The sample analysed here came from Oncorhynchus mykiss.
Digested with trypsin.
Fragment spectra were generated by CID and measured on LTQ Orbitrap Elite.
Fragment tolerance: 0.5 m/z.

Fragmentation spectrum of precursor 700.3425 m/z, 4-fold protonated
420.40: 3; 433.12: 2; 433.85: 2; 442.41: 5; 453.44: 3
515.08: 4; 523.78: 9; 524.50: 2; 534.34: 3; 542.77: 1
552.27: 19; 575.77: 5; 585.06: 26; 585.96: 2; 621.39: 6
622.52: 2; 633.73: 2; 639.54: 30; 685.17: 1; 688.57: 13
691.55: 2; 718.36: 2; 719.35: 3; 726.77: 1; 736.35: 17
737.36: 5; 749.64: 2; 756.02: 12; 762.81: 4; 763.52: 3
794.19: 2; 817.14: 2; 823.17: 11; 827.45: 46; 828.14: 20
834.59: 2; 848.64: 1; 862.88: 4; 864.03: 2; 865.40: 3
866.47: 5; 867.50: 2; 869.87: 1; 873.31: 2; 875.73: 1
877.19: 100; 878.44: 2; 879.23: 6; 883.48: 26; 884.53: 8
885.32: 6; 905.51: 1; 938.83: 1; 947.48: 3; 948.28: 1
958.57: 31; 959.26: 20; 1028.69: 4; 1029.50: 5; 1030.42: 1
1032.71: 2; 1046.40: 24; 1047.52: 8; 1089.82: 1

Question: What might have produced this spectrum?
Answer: {"KGEGVSLYAPSHGLQEVYFDSNSWK": "confident"}

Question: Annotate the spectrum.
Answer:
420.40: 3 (y3); 433.12: 2 (unassigned); 433.85: 2 (unassigned); 442.41: 5 (unassigned); 453.44: 3 (unassigned)
515.08: 4 (unassigned); 523.78: 9 (y8 2+); 524.50: 2 (unassigned); 534.34: 3 (y4); 542.77: 1 (unassigned)
552.27: 19 (b16 3+); 575.77: 5 (unassigned); 585.06: 26 (b17 3+); 585.96: 2 (unassigned); 621.39: 6 (y5)
622.52: 2 (y5 iso1); 633.73: 2 (unassigned); 639.54: 30 (b18 3+); 685.17: 1 (unassigned); 688.57: 13 (b19 3+)
691.55: 2 (unassigned); 718.36: 2 (y6-H2O); 719.35: 3 (y6-NH3); 726.77: 1 (unassigned); 736.35: 17 (y6)
737.36: 5 (y6 iso1); 749.64: 2 (unassigned); 756.02: 12 (b21 3+); 762.81: 4 (unassigned); 763.52: 3 (unassigned)
794.19: 2 (unassigned); 817.14: 2 (unassigned); 823.17: 11 (unassigned); 827.45: 46 (b16 2+); 828.14: 20 (unassigned)
834.59: 2 (b8); 848.64: 1 (unassigned); 862.88: 4 (unassigned); 864.03: 2 (unassigned); 865.40: 3 (y7-H2O)
866.47: 5 (unassigned); 867.50: 2 (unassigned); 869.87: 1 (unassigned); 873.31: 2 (unassigned); 875.73: 1 (unassigned)
877.19: 100 (b17 2+); 878.44: 2 (unassigned); 879.23: 6 (unassigned); 883.48: 26 (y7); 884.53: 8 (y7 iso1)
885.32: 6 (unassigned); 905.51: 1 (unassigned); 938.83: 1 (unassigned); 947.48: 3 (y16 2+); 948.28: 1 (unassigned)
958.57: 31 (b18 2+); 959.26: 20 (unassigned); 1028.69: 4 (unassigned); 1029.50: 5 (y8-NH3); 1030.42: 1 (y8-NH3 iso1)
1032.71: 2 (unassigned); 1046.40: 24 (y8); 1047.52: 8 (y8 iso1); 1089.82: 1 (unassigned)

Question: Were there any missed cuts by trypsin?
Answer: The peptide has 1, after K1.

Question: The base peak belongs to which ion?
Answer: Identity of m/z 877.19: b17 2+ - the first 17 residues (KGEGVSLYAPSHGLQEV), charge 2+.

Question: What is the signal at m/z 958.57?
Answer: You are looking at b18 2+ at m/z 958.57, which corresponds to the first 18 residues (KGEGVSLYAPSHGLQEVY), charge 2+.